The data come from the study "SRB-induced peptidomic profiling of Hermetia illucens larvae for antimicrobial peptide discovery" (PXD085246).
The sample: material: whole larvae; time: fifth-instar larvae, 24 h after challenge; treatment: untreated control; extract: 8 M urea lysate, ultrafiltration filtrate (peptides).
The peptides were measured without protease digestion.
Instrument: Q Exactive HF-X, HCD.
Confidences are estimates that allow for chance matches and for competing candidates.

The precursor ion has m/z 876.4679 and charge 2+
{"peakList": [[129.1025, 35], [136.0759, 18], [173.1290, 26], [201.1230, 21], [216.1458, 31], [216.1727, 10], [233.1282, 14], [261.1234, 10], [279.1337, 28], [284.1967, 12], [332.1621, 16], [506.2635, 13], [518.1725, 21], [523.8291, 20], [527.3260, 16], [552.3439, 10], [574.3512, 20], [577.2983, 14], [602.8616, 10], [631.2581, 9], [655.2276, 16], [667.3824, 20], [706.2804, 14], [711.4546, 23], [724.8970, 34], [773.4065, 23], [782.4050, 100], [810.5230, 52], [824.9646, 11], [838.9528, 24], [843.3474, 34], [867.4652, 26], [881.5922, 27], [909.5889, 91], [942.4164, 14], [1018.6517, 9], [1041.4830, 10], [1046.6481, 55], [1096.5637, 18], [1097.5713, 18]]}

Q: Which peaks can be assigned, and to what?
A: 843.3474 -> y8 | 942.4164 -> y9 | 1041.4830 -> y10 | 201.1230 -> b2 | 527.3260 -> b5 | 711.4546 -> b7 | 810.5230 -> b8 | 909.5889 -> b9 | 1046.6481 -> b10 | 523.8291 -> b10^2 | 574.3512 -> b11^2 | 602.8616 -> b12^2 | 667.3824 -> b13^2 | 724.8970 -> b14^2 | 782.4050 -> b15^2 | 838.9528 -> b16^2 | 773.4065 -> b15-H2O^2 | 173.1290 -> a2 | 881.5922 -> a9 | 1018.6517 -> a10 | 867.4652 -> p-H2O^2 | 284.1967 -> internal IIG

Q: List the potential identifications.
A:
1. SIIGRAIVVHTGEDDLG (99%)